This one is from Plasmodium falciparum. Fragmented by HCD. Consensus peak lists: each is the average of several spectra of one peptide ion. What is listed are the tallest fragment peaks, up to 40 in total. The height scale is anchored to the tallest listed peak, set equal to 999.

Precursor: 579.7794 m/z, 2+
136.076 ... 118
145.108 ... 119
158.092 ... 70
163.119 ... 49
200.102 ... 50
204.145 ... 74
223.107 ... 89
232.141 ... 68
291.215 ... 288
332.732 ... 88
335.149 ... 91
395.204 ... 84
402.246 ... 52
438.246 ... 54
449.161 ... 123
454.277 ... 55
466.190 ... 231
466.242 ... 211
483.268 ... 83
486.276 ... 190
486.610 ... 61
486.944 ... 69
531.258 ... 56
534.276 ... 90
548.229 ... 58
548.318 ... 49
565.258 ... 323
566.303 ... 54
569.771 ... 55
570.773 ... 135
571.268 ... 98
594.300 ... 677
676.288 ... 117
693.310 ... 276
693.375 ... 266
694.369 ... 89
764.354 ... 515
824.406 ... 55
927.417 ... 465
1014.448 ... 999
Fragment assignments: imm. Y = 136.076, whole tag = 145.108, y1-NH3 = 158.092, AQ internal = 200.102, a1 = 204.145, b1 = 232.141, y2 = 335.149, b2 = 395.204, a3 = 438.246, y3-NH3 = 449.161, y3 = 466.190, b3 = 466.242, y4-NH3 = 548.229, y4 = 565.258, a4 = 566.303, parent-H2O++ = 570.773, parent-NH3++ = 571.268, b4 = 594.300, y5-NH3 = 676.288, y6 = 764.354, b6 = 824.406, y7 = 927.417
Matches: {"[+144.1021]-SYAQVMC[+57.0215]R": 0.99}
Modifications: an iTRAQ 4-plex tag on the N-terminus and carbamidomethylation on C7 | Intensity explained: 57% | Bonds covered: 6 of 7 | Order taken from the database: C7-R8